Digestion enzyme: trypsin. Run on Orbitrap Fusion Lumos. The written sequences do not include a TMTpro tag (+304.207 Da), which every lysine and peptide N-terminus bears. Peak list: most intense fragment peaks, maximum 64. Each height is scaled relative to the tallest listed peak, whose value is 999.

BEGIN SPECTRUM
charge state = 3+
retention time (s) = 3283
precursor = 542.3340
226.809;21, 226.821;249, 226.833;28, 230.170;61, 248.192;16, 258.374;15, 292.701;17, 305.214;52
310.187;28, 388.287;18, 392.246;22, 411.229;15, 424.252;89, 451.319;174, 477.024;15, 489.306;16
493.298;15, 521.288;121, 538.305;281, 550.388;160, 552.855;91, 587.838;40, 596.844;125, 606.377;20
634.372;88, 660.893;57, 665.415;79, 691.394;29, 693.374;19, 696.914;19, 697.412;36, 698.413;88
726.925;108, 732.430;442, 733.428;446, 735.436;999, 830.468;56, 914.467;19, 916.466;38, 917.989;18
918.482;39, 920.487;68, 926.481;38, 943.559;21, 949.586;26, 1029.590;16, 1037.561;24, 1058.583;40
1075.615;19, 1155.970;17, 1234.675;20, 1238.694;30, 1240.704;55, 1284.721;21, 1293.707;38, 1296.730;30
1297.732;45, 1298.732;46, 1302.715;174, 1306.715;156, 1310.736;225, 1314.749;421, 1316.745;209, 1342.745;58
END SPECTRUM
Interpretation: SEIGRLDVK, 99%
Theoretical neutral mass: 1623.9805 Da; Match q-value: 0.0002; Observed mass: 1623.980 Da; Stretches of unproven order: none
Labelled peaks:
451.319 y(1)
550.388 y(2)
665.415 y(3)
552.855 y(7) 2+
392.246 b(1)
521.288 b(2)
634.372 b(3)
691.394 b(4)
424.252 b(5) 2+
1075.615 b(7)
538.305 b(7) 2+
587.838 b(8) 2+
830.468 b(5)-NH3
943.559 b(6)-NH3
1058.583 b(7)-NH3
493.298 a(2)
606.377 a(3)
305.214 intact tag